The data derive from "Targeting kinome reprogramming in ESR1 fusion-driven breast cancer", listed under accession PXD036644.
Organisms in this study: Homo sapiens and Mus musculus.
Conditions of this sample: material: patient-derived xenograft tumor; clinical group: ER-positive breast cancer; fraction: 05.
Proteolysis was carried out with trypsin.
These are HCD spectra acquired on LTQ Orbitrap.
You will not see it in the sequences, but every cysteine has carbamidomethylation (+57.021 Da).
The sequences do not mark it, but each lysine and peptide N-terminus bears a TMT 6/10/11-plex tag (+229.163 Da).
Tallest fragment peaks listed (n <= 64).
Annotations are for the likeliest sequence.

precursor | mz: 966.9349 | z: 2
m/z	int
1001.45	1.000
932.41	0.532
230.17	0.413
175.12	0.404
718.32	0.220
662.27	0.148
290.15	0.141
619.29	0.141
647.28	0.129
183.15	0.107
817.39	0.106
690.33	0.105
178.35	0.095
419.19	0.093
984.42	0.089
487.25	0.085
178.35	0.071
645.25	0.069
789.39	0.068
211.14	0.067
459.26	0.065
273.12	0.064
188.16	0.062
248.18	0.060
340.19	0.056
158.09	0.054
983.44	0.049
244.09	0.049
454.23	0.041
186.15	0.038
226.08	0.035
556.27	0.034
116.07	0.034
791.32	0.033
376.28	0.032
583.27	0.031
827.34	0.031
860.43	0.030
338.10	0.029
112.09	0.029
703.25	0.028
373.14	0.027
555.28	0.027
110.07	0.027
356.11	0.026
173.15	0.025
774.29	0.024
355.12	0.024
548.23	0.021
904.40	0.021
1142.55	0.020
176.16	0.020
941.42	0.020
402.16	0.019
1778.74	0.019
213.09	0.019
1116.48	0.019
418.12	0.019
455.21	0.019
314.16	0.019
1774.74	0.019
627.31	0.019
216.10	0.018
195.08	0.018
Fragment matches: y1+ (175.12); y2+ (290.15); y3+ (419.19); y4+ (548.23); y5+ (662.27); y6+ (791.32); y7+ (904.40); y8+ (1001.45); y9+ (1116.48); b2+ (487.25); b3+ (647.28); b4+ (718.32); b5+ (817.39); b6+ (932.41); b8+ (1142.55); y1-NH3+ (158.09); y2-NH3+ (273.12); y3-NH3+ (402.16); y5-NH3+ (645.25); y6-NH3+ (774.29); y8-H2O+ (983.44); y8-NH3+ (984.42); a2+ (459.26); a3+ (619.29); a4+ (690.33); a5+ (789.39); int(PI-CO) (183.15); int(PI) (211.14); int(DP) (213.09); int(EN-CO) (216.10); int(EN-H2O) (226.08); int(EN) (244.09); int(PIE) (340.19); int(ENE-H2O) (355.12); int(ENE) (373.14); int(PIEN) (454.23); int(DPIE) (455.21); int(PIENE) (583.27); immonium R-NH3 (112.09); tag ion (230.17)
Sequence: PCCAVDPIENEEDR [99%]
Mods: only the fixed ones
Molecular formula: C75[13C]4H126N21[15N]O30S2
Precursor error: -0.2 ppm
Cleavages seen: 12 of 13
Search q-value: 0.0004
Observed mass: 1931.855 Da
Order not shown by the fragments: P1-C2